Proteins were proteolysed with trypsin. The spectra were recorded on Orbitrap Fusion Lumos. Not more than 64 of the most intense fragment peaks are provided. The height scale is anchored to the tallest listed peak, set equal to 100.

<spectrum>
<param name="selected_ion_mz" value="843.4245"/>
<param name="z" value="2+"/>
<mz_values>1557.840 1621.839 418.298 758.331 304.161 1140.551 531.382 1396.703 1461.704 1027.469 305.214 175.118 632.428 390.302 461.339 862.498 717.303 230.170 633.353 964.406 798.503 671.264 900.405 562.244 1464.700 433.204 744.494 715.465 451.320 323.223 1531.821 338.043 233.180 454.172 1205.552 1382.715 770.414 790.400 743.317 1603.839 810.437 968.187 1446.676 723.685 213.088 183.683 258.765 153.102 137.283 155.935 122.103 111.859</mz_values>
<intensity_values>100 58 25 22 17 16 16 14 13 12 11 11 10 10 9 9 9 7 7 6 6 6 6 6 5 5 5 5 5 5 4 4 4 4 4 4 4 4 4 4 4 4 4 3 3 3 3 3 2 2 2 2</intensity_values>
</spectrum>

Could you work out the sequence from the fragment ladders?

The 2+ precursor at m/z 843.4245 corresponds to a neutral mass of 1684.834 Da.

y ladder, starting at 19.018 for water plus a proton, read from the C-terminus:
y1 175.118: +156.100 = R
y2 304.161: +129.043 = E
y3 433.204: +129.043 = E
y4 562.244: +129.040 = E
Beyond the last y ion, up to the whole peptide (MH+): 1123.60 = an open gap

b ions, from the N-terminus, starting at a proton (1.007):
b1 418.298: +417.291 = L/I with the terminal +304.21
b2 531.382: +113.084 = L/I
b3 632.428: +101.046 = T

From b 632.428, y 562.244 and the neutral mass: 492.18 = an open gap

Reading, N- to C-terminus: [+304.2071]-LLT<gap 492.18>EEER (unresolved stretches are given as masses). L = Leu or Ile.

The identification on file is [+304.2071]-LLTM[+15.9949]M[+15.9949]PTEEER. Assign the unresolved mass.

- M[+15.9949]M[+15.9949]PT: calculated 492.171, observed 492.18
Total: 1684.834 Da calculated, 1684.834 Da from the precursor.

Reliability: very strong
Assignments: y_1 (175.118); y_2 (304.161); whole tag (305.214); a_1 (390.302); b_1 (418.298); y_3 (433.204); b_2 (531.382); y_4 (562.244); b_3 (632.428); b_4-CH4SO (715.465); y_6-NH3 (743.317); b_5-CH4SO (862.498)